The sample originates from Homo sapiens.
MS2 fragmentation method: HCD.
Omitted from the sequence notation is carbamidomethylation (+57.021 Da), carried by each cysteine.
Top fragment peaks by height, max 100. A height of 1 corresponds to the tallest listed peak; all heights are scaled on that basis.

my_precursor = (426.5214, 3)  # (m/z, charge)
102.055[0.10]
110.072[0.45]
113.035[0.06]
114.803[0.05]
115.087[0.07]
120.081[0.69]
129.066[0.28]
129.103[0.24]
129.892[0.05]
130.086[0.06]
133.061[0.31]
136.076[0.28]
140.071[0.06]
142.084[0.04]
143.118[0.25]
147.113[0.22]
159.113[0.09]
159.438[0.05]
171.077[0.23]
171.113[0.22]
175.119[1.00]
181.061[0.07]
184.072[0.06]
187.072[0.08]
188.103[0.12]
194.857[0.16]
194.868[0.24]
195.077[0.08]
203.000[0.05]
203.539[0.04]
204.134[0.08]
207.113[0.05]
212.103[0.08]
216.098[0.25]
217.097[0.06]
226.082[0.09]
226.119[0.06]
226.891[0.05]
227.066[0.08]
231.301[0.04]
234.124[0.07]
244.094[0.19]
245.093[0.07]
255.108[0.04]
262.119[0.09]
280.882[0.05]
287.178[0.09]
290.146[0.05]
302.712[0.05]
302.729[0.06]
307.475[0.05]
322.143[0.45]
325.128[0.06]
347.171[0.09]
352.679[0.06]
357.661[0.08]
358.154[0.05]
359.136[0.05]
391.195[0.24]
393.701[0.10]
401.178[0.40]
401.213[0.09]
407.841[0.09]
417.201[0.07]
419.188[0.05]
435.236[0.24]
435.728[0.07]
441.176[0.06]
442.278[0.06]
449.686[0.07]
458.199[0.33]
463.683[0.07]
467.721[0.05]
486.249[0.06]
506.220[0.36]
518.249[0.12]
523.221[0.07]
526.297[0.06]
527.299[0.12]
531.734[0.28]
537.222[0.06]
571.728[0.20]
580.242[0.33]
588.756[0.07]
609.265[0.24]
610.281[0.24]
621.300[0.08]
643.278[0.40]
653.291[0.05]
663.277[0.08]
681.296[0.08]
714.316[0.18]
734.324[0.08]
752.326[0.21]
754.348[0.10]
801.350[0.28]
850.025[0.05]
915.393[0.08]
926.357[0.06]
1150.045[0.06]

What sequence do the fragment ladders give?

Given a precursor m/z of 426.5214 and a charge of 3+, the neutral mass equals 1276.542 Da.

y-ion ladder, read starting at the C-terminus, from H2O plus a proton (19.018):
y1 175.119: +156.101 = R
y2 290.146: +115.027 = D
y3 391.195: +101.049 = T
y4 506.220: +115.025 = D
y5 643.278: +137.058 = H
y6 714.316: +71.038 = A
y7 801.350: +87.034 = S
y8 915.393: +114.043 = N
Subtract the last y ion from the whole peptide (MH+): 362.16 = a gap that this step does not resolve

That gives <362.16>NSAHDTDR; these steps do not settle the rest.

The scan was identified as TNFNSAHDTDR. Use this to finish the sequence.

362.16: TNF, 362.159 by calculation
Its calculated mass is 1276.543 Da, and the precursor gives 1276.542.

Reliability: firm, 99%
Matched peaks: {"y1": 175.119, "y2": 290.146, "y3": 391.195, "y4": 506.220, "y5": 643.278, "y5^2+": 322.143, "y6": 714.316, "y6^2+": 357.661, "y7": 801.350, "y7^2+": 401.178, "y8": 915.393, "y8^2+": 458.199, "y9^2+": 531.734, "y10^2+": 588.756, "b2": 216.098, "y8-NH3^2+": 449.686, "y9-NH3^2+": 523.221, "y10-NH3^2+": 580.242, "a2": 188.103, "int NF-CO": 234.124, "int NF": 262.119, "immonium H": 110.072, "immonium F": 120.081}